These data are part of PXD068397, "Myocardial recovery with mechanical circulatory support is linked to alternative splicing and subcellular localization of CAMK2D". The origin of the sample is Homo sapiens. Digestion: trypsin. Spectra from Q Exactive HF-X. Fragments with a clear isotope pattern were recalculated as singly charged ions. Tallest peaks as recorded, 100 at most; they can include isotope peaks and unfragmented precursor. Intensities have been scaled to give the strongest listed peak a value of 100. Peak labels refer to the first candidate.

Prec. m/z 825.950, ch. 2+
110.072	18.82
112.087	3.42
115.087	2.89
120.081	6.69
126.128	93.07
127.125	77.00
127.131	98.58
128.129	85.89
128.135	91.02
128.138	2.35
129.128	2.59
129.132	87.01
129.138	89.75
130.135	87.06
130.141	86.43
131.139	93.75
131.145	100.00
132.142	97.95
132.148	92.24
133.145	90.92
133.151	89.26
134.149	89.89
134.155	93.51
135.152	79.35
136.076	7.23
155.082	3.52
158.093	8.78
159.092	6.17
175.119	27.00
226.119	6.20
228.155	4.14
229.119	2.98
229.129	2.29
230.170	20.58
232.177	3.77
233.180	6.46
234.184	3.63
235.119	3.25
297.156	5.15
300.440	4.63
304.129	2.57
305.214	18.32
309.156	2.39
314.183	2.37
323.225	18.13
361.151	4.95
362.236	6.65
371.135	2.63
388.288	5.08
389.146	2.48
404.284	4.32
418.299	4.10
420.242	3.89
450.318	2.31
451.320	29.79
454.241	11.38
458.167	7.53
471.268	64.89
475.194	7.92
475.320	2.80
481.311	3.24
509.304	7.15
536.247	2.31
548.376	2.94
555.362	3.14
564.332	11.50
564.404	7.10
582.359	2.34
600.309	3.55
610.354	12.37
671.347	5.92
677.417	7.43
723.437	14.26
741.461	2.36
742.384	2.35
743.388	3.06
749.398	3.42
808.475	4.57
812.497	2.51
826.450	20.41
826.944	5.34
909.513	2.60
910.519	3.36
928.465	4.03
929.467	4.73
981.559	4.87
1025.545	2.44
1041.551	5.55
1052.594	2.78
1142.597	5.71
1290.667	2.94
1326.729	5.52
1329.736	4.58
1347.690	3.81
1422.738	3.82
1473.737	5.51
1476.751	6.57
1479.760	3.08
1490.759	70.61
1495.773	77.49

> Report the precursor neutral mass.
It is 1649.885 Da, since (m/z − 1.00728) × 2 gives that value.

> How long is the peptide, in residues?
It contains 13 residues.

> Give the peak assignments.
y1 +R 175.119; y5 471.268; y6 +E 600.309; y7 +A 671.347; y8 +A 742.384; y9 +W 928.465; y10 +L 1041.551; y11 +T 1142.597; b1 +(+304.21)-G 362.236; b2 +F 509.304; b3 +T 610.354; b4 +L 723.437; b5 +W 909.513; y1-NH3 158.093; y2-NH3 229.129; y5-NH3 454.241; a2 481.311; a3 582.359; int(PGA) 226.119; int(PGAA) 297.156; Imm-R-NH3 112.087; Imm-F 120.081; Imm-W 159.092; tag ion 305.214; reporter 126.128; reporter 127.125; reporter 127.131; reporter 128.129; reporter 128.135; reporter 128.138; reporter 129.128; reporter 129.132; reporter 129.138; reporter 130.135; reporter 130.141; reporter 131.139; reporter 131.145; reporter 132.142; reporter 132.148; reporter 133.145; reporter 133.151; reporter 134.149; reporter 134.155; reporter 135.152; y9 13C 929.467

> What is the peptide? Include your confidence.
#1 (+304.21)-GFTLWAAEPGAAR - 99%

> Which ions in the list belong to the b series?
b1, b2, b3, b4 and b5.

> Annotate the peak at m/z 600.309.
mz=600.309; ion=y6; description=the last 6 residues (EPGAAR), charge 1+

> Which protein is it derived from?
Alpha-1-syntrophin (SNTA1, Q13424), residues 430 to 442.